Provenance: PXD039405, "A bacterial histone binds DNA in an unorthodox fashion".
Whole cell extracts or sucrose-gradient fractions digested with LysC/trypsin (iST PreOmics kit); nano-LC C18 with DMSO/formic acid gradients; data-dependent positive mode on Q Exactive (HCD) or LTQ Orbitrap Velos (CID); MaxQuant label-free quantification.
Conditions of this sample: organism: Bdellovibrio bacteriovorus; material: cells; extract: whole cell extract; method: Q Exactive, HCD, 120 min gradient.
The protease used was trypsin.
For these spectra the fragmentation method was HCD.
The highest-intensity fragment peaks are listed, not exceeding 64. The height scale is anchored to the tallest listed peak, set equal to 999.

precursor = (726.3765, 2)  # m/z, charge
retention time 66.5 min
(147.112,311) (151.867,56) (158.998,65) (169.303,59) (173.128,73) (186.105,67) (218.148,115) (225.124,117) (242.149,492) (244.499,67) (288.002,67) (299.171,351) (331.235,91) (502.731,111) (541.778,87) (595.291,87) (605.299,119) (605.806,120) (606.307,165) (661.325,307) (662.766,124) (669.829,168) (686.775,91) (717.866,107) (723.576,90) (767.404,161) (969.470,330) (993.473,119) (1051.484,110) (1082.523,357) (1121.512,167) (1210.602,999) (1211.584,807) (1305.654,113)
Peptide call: LQGALSDTQGQLAK and a sodium ion in place of a proton (+21.982 Da), position not fixed by the fragments
Confidence in the match: fairly confident, 90%
Taxon: Bdellovibrio bacteriovorus
Measured neutral mass: 1450.738 Da
Ion assignments: 147.112 -> y1, 218.148 -> y2, 225.124 -> b2-17, 242.149 -> b2, 299.171 -> b3, 331.235 -> y3, 541.778 -> y10^2, 605.806 -> y12^2, 606.307 -> y12^2 M+1, 661.325 -> y13-17^2, 669.829 -> y13^2, 717.866 -> p-17^2, 969.470 -> y9, 993.473 -> b10, 1121.512 -> b11, 1210.602 -> y12, 1305.654 -> b13